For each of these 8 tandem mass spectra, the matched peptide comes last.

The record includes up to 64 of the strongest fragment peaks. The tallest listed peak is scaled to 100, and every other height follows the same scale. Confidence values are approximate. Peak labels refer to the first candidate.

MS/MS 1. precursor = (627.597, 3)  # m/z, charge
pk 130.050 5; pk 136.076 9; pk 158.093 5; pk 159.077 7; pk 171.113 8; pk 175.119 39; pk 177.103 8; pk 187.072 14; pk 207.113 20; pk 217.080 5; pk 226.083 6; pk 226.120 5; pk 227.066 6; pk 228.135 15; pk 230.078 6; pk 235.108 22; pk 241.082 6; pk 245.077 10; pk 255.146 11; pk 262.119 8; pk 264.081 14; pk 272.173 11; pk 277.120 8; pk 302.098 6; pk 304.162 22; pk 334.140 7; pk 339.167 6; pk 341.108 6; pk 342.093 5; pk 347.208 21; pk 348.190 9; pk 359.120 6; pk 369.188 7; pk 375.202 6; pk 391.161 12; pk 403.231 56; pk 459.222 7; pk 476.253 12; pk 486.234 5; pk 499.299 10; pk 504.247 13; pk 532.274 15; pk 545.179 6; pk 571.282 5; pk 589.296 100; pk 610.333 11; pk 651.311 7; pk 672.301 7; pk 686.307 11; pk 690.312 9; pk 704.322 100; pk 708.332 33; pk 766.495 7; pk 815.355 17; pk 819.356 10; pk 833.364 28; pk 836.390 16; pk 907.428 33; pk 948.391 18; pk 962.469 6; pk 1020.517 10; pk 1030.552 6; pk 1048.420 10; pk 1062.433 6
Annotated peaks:
mz,ion
704.322,y6
589.296,y5
403.231,y3
175.119,y1
833.364,y7
304.162,y2
347.208,a4
948.391,y8
815.355,y7-H2O
228.135,b3
532.274,y4
187.072,internal EG
504.247,b5
476.253,a5
391.161,internal GGFE
686.307,y6-H2O
245.077,internal DE
819.356,b8
1048.420,b10
690.312,b7
171.113,b2
262.119,internal GGF
277.120,internal FE
159.077,internal EG-CO
672.301,b7-H2O
334.140,internal GFE
375.202,b4
302.098,internal EDG
230.078,internal ND
1062.433,y9
341.108,internal END-H2O
227.066,internal DE-H2O
359.120,internal END
486.234,b5-H2O
571.282,y5-H2O
217.080,internal DE-CO
158.093,y1-NH3
Best candidate: LGGFEGEENDEDGEVER (prob. 99%)
Modifications: none; Matched intensity: 68%; Bond coverage: 14 of 16; Protein: Serine/threonine-protein phosphatase 2A activator (SMACR_03446, A0A8S8ZVF7)

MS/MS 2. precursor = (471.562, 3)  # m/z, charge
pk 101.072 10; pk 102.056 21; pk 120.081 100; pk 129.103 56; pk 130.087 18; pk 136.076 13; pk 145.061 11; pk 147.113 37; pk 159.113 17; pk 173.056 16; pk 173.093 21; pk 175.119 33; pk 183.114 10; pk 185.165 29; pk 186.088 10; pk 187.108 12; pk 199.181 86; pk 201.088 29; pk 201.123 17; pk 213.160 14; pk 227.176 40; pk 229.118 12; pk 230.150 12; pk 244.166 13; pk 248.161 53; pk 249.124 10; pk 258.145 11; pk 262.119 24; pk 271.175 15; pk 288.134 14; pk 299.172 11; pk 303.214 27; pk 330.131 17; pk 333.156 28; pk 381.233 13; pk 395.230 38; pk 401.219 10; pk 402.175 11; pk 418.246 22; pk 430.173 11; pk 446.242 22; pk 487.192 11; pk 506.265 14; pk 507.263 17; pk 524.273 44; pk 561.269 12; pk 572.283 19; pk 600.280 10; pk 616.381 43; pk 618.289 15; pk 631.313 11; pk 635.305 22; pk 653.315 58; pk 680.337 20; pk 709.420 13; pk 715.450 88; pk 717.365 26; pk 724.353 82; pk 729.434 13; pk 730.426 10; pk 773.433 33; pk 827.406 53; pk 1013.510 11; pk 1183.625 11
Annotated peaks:
mz,ion
120.081,immonium F
724.353,y6
653.315,y5
129.103,y1-H2O
248.161,y2
524.273,y4
395.230,y3
147.113,y1
333.156,b4
262.119,b3
446.242,b5
635.305,y5-H2O
418.246,a5
102.056,immonium E
130.087,y1-NH3
330.131,internal AEE
618.289,b7
506.265,y4-H2O
230.150,y2-H2O
561.269,b6
299.172,internal GGAL
186.088,internal GGA
600.280,b7-H2O
Best candidate: FGGALDGAAEEFTK (prob. 99%)
Modifications: none; Matched intensity: 45%; Bond coverage: 11 of 13; Protein: ATP citrate synthase (acl1, A0A8S8ZNB4)

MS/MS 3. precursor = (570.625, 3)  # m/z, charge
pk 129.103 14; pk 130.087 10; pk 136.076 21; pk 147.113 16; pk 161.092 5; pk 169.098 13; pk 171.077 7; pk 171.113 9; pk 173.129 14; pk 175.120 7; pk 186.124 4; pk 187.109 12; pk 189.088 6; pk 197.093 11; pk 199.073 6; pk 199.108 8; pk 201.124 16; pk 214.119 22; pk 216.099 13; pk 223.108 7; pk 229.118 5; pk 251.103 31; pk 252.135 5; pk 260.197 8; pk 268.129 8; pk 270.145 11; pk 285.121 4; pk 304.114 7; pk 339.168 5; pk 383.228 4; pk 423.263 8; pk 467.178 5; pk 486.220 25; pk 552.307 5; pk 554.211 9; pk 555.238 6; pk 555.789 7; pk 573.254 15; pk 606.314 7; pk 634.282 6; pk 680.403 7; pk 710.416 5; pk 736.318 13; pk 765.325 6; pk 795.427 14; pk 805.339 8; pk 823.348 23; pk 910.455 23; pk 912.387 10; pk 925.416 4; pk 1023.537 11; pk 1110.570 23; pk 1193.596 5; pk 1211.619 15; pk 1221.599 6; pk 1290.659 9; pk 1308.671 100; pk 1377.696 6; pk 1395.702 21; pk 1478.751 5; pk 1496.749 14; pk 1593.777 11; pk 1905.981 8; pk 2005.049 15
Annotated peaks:
mz,ion
1308.671,y11
1110.570,y9
910.455,y7
214.119,b2
1395.702,y12
136.076,immonium Y
201.124,internal SI
147.113,y1
1211.619,y10
795.427,y6
173.129,internal SI-CO
129.103,y1-H2O
1496.749,y13
216.099,internal NT
1023.537,y8
197.093,b2-NH3
1593.777,y14-NH3
130.087,y1-NH3
171.113,internal PT-CO
1290.659,y11-H2O
199.108,internal PT
260.197,y2
423.263,y3
555.789,y9++
606.314,y10++
680.403,y5
171.077,internal TS-H2O
1377.696,y12-H2O
189.088,internal TS
552.307,y4
229.118,internal ID
1478.751,y13-H2O
161.092,internal TS-CO
186.124,a2
Best candidate: VNTSPTSIDDKEYLK (prob. 99%)
Modifications: none; Matched intensity: 62%; Bond coverage: 13 of 14; Protein: Uncharacterized protein (SMACR_00711, A0A8S8ZSX0)

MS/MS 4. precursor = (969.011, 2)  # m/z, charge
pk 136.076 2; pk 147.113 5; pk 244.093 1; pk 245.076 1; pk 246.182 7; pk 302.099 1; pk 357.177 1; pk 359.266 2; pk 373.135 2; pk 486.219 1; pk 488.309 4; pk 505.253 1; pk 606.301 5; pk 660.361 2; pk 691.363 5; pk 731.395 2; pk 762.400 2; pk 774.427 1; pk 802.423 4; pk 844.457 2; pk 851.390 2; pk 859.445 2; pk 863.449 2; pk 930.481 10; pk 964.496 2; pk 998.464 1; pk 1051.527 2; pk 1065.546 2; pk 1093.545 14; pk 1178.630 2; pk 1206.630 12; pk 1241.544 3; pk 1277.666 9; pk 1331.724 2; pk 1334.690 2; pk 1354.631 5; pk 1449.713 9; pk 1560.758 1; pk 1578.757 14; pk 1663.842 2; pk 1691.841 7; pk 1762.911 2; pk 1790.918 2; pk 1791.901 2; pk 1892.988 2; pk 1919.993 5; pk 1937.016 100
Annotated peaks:
mz,ion
1937.016,precursor
1578.757,b15
1093.545,b10
1206.630,b11
930.481,b9
1449.713,b14
1277.666,b12
246.182,y2
1691.841,b16
606.301,b5
147.113,y1
802.423,b7
488.309,y4
359.266,y3
660.361,y6
136.076,immonium Y
1334.690,b13
731.395,y7
1663.842,a16
1331.724,y13
1762.911,y17-H2O
859.445,b8
373.135,internal AGDE
1065.546,a10
1178.630,a11
1790.918,b17
302.099,internal GDE
1560.758,b15-H2O
505.253,b4
244.093,internal AGD
774.427,a7
357.177,internal LAGD
245.076,internal DE
Best candidate: RGQYTPVGAYLAGDEIVK (prob. 99%)
Modifications: none; Matched intensity: 87%; Bond coverage: 13 of 17; Protein: Pyruvate carboxylase (SMACR_05967, A0A8S8ZUM7)

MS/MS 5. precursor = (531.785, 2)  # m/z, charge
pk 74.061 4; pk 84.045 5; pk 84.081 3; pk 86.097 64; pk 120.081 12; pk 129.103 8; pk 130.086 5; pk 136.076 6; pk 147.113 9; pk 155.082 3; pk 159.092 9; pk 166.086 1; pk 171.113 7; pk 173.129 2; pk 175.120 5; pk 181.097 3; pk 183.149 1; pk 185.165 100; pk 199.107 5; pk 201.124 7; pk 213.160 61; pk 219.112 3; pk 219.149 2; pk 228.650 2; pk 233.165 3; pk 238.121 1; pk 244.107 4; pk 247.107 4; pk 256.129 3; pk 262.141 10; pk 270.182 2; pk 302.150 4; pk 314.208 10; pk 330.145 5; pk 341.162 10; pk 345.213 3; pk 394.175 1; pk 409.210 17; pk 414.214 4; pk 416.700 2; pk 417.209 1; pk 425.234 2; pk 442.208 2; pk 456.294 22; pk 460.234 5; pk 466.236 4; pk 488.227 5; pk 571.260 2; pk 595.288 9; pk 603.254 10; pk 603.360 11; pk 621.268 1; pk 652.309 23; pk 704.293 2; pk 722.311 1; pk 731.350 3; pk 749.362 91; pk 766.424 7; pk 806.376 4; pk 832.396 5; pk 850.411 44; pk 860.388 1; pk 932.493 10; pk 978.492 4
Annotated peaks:
mz,ion
185.165,a2
749.362,y6
86.097,immonium L/I
213.160,b2
850.411,y7
652.309,y5
409.210,y3
120.081,immonium F
262.141,y2
603.254,internal PGWFD
314.208,b3
341.162,internal PGW
147.113,y1
159.092,immonium W
595.288,y4
129.103,y1-H2O
201.124,internal VT
171.113,internal TP-CO
488.227,internal PGWF
199.107,internal TP
832.396,y7-H2O
130.086,y1-NH3
466.236,y8-H2O++
74.061,immonium T
244.107,internal GW
181.097,internal TP-H2O
84.081,immonium K-NH3
256.129,internal TPG
155.082,internal PG
731.350,y6-H2O
416.700,y7-H2O++
173.129,internal VT-CO
442.208,internal TPGW
238.121,internal TPG-H2O
Best candidate: LVTPGWFDK (prob. 99%)
Modifications: none; Matched intensity: 82%; Bond coverage: 7 of 8; Protein: Uncharacterized protein (SMACR_01282, A0A8S8ZXI4)

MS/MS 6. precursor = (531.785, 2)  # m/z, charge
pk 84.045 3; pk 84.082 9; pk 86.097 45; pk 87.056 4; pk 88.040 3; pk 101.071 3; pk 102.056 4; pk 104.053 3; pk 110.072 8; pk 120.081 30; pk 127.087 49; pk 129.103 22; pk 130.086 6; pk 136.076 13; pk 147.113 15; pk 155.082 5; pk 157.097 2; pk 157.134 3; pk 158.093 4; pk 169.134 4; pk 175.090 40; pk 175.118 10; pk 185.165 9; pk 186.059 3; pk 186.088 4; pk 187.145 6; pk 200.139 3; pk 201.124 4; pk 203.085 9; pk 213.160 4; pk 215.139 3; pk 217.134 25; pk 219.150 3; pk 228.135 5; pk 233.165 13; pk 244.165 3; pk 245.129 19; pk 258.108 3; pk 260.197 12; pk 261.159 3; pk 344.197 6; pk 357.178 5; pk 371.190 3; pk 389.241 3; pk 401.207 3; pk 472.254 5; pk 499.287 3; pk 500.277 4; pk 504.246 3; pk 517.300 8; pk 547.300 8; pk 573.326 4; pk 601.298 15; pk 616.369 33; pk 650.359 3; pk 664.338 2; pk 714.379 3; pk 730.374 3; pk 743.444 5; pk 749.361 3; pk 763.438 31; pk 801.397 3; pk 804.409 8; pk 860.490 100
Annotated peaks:
mz,ion
860.490,y7
86.097,immonium L/I
175.090,a2
616.369,y5
763.438,y6
120.081,immonium F
217.134,internal PF-CO
129.103,y1-H2O
245.129,internal PF
601.298,internal PFVQE
147.113,y1
260.197,y2
203.085,b2
84.082,immonium K-NH3
517.300,y4
130.086,y1-NH3
344.197,internal PFV
357.178,internal VQE
472.254,internal PFVQ
228.135,internal VQ
500.277,y4-NH3
102.056,immonium E
258.108,internal QE
104.053,immonium M
389.241,y3
84.045,immonium E-H2O
101.071,immonium Q
499.287,y4-H2O
200.139,internal VQ-CO
504.246,internal FVQE
Best candidate: AMPFVQELK (prob. 99%)
Modifications: none; Matched intensity: 70%; Bond coverage: 7 of 8; Protein: leucine--tRNA ligase (SMACR_08166, A0A8S8ZKG9)

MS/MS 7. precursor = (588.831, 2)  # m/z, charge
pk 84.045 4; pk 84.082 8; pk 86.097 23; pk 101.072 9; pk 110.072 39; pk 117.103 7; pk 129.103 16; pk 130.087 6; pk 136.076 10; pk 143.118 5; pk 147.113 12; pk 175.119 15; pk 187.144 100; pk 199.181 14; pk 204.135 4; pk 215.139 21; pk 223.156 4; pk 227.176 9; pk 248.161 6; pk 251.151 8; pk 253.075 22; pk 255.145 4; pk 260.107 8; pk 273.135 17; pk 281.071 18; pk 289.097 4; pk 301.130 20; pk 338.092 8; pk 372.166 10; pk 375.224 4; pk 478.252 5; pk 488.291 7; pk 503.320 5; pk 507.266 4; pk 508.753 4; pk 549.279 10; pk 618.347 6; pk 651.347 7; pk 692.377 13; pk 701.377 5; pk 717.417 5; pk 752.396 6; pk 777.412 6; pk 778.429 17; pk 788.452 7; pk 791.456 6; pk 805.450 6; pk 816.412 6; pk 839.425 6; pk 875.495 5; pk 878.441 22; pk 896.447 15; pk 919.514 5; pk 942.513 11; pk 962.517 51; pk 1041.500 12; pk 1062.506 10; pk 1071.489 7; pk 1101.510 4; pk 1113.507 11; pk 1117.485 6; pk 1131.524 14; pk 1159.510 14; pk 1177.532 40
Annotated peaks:
mz,ion
187.144,a2
962.517,y9
86.097,immonium L/I
215.139,b2
129.103,y1-H2O
147.113,y1
84.082,immonium K-NH3
788.452,y7
130.087,y1-NH3
618.347,y5
503.320,y4
717.417,y6
375.224,y3
507.266,b10-NH3++
Best candidate: TISSAVDKLDK (prob. 99%)
Modifications: none; Matched intensity: 34%; Bond coverage: 7 of 10; Protein: Histidine--tRNA ligase, mitochondrial (SMACR_05873, A0A8S8ZJA7)

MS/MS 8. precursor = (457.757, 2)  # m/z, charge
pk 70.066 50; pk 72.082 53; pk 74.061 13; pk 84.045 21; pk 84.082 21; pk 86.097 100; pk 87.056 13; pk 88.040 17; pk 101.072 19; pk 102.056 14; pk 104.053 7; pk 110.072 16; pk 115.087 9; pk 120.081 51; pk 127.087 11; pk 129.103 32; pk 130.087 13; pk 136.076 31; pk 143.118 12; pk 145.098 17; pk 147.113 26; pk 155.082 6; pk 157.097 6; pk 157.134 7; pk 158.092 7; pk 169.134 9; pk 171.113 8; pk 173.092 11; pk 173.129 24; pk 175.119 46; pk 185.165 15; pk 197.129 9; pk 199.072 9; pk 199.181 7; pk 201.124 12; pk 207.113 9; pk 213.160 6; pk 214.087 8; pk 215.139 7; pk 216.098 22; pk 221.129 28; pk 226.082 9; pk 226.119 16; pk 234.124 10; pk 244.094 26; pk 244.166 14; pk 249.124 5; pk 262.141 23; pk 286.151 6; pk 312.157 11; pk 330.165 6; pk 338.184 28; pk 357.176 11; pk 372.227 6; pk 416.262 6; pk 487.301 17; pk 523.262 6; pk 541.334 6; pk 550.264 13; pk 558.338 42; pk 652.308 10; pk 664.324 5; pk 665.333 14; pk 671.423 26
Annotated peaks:
mz,ion
86.097,immonium L/I
175.119,y1
558.338,y5
671.423,y6
244.094,b2
216.098,a2
84.045,immonium E-H2O
101.072,immonium Q
487.301,y4
102.056,immonium E
87.056,a1
357.176,b3
226.082,b2-H2O
158.092,y1-NH3
416.262,y3
286.151,y2-NH3
Best candidate: NELAALQR (prob. 99%)
Modifications: none; Matched intensity: 34%; Bond coverage: 5 of 7; Protein: M protein repeat protein (SMACR_04017, A0A8S8ZKF5)

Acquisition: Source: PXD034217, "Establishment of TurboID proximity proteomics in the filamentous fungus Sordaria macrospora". Sample: Sordaria macrospora. Protein digestion was performed with trypsin. Measured on Q Exactive HF. These are deconvoluted peaks, so an ion of higher charge, the precursor included, can appear at its 1+ m/z.